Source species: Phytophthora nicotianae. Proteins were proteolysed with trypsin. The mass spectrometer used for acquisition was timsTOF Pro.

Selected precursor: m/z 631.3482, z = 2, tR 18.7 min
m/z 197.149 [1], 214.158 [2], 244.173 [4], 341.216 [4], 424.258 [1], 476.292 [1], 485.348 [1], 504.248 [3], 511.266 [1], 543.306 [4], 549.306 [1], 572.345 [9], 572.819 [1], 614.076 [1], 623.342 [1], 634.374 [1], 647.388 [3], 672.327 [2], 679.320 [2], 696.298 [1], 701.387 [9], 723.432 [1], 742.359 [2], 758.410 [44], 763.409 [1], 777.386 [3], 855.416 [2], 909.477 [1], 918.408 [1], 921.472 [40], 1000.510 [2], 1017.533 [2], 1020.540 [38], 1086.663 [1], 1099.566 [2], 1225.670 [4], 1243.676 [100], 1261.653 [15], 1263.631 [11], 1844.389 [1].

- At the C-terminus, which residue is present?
  Lysine (K).

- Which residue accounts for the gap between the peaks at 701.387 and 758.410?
  It works out to 57.023, which fits glycine (G) (residue mass 57.021).

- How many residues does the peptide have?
  11 amino acid residues.

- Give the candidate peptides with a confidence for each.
  QIVYGESLQPK
Estimated confidence: 99%
Other candidates: none

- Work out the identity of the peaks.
  758.41,y7
921.47,y8
1020.54,y9
572.35,y5
701.39,y6
341.22,b3
777.39,b7
214.16,a2
1000.51,b9-H2O

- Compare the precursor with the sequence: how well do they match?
  The computed m/z is 631.3430; the error is therefore +8.3 ppm.